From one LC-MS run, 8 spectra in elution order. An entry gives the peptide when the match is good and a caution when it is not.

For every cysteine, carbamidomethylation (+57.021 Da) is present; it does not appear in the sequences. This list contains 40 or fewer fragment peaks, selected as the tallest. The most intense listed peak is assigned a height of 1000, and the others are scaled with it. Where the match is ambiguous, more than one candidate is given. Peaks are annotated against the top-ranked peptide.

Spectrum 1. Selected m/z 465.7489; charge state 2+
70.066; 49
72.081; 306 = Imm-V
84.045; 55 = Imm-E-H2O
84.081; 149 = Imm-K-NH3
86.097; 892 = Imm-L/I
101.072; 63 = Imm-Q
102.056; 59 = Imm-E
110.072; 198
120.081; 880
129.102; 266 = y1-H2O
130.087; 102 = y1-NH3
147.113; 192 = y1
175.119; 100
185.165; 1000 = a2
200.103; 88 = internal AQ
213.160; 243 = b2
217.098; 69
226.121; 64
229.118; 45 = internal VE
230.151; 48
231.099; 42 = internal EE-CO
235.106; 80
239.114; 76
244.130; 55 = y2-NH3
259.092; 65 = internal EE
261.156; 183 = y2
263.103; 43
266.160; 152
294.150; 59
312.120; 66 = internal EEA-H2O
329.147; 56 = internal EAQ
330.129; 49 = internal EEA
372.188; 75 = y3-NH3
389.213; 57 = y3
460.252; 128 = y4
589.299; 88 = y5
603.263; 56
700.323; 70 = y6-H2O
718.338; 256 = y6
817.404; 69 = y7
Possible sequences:
  LVEEAQNK, probability 99%
Modifications: none | Theoretical neutral mass: 929.4818 Da | Explained intensity: 72% | Protein match: Ubiquitin-like modifier-activating enzyme 5 (uba-5, P91430)

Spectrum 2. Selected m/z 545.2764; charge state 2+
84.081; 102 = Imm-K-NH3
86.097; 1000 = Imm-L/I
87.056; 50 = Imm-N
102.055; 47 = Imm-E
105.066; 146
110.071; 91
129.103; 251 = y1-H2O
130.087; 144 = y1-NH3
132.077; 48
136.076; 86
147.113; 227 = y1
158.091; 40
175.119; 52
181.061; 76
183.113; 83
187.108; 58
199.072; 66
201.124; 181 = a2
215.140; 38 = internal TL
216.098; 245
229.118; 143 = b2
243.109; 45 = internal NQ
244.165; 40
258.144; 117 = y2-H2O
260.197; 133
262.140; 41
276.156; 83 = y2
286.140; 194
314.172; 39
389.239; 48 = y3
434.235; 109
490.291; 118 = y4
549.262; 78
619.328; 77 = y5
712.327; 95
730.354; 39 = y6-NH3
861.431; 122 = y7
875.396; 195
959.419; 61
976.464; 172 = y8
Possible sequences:
  IDNQETLEK, probability 99%
Modifications: none | Theoretical neutral mass: 1088.5350 Da | Explained intensity: 60% | Protein match: Eukaryotic translation initiation factor 3 subunit A (egl-45, P34339)
Looks chimeric with: SQYYDATSR (2+), giving y1 175.119, b2 216.098, y4 434.235, y5 549.262, y6 712.327, y7 875.396

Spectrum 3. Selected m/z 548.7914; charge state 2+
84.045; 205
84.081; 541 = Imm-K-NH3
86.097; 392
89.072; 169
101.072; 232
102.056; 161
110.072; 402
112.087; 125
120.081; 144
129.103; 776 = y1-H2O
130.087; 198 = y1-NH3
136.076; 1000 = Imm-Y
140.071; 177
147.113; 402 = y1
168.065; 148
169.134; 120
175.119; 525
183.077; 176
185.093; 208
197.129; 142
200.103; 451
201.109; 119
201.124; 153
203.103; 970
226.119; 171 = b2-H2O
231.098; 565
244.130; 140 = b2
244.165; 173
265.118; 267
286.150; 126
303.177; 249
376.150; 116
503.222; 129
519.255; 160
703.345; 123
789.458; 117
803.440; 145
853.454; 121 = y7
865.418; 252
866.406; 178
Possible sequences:
  KDPVVM[Oxidation]YTK, probability 90%
Modifications: oxidation on M6 | Theoretical neutral mass: 1095.5634 Da | Explained intensity: 31% | Protein match: Glutaredoxin domain-containing protein (glrx-21, Q9N4P2)

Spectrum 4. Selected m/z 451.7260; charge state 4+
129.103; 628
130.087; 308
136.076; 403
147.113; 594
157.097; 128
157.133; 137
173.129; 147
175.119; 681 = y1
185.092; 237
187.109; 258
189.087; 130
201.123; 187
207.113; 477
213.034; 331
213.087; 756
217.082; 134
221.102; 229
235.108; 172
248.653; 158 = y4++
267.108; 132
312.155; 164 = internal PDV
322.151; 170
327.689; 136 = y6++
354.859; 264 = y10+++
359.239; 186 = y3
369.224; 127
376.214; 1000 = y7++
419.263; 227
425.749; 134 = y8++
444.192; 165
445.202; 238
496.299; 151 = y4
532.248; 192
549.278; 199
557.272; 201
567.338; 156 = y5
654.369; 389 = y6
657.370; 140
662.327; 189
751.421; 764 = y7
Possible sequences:
  [Acetyl]-M[Oxidation]HTINSPDVPSAHAIR, probability 99%
Modifications: acetylation on the N-terminus and oxidation on M1 | Theoretical neutral mass: 1802.8734 Da | Explained intensity: 37% | Protein match: Probable galaptin lec-8 (lec-8, Q09610)

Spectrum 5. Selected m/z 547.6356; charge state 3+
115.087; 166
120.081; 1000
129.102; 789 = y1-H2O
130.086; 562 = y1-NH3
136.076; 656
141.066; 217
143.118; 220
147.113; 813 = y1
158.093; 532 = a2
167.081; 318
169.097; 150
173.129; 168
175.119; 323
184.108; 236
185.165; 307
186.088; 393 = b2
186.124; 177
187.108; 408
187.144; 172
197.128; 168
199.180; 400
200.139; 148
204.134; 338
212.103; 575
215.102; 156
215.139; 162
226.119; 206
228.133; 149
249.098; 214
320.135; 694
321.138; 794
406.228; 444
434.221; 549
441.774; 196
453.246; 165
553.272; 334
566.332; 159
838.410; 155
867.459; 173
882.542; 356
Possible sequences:
  NAGLLNPLDAQHHLK, probability 60%

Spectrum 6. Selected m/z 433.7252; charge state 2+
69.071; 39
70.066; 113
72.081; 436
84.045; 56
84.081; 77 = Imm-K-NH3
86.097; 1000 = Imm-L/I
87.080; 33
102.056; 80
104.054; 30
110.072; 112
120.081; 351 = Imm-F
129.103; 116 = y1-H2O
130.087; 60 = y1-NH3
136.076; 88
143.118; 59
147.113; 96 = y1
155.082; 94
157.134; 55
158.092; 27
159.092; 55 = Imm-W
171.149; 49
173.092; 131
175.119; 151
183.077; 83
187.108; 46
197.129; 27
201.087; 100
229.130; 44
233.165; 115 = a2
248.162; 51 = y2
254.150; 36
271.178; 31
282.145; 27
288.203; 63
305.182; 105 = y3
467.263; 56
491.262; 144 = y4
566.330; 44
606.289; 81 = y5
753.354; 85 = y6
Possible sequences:
  IFDWGTK, probability 99%
Modifications: none | Theoretical neutral mass: 865.4334 Da | Explained intensity: 53% | Protein match: Uncharacterized protein F54D1.6 (F54D1.6, Q20762)

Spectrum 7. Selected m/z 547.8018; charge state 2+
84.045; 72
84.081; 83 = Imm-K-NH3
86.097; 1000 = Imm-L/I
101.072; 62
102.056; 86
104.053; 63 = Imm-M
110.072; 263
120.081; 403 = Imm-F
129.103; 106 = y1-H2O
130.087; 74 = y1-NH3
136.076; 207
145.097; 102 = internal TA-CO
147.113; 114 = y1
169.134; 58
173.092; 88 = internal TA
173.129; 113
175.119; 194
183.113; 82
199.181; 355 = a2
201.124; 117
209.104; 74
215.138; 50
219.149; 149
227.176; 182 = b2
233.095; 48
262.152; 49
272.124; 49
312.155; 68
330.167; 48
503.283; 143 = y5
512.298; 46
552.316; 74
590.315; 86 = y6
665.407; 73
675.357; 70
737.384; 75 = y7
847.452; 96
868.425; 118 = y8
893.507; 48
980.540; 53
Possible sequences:
  ILMFSPTASK, probability 99%
Modifications: none | Theoretical neutral mass: 1093.5842 Da | Explained intensity: 57% | Protein match: Putative UDP-glucuronosyltransferase ugt-48 (ugt-48, Q18081)

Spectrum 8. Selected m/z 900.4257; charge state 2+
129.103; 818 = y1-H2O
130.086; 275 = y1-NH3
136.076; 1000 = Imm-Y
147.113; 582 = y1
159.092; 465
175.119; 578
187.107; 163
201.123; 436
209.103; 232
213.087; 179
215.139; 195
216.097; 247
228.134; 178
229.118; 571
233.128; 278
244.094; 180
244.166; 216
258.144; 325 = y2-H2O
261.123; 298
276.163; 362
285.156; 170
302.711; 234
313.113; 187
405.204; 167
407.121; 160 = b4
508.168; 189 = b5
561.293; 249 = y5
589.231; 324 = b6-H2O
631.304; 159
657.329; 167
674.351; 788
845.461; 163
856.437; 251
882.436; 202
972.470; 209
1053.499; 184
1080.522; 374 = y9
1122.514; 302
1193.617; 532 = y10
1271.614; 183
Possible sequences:
  SGM[Oxidation]DTVINYELGEVEK, probability 90%
Modifications: oxidation on M3 | Theoretical neutral mass: 1798.8295 Da | Explained intensity: 38% | Protein match: Glycosyl hydrolase family 13 catalytic domain-containing protein (atgp-2, O45298)

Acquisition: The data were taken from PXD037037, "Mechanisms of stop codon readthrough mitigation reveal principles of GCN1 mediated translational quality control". Organisms in this study: Caenorhabditis elegans and Homo sapiens. Protease: trypsin. The instrument was Q Exactive HF, and the fragmentation method was HCD.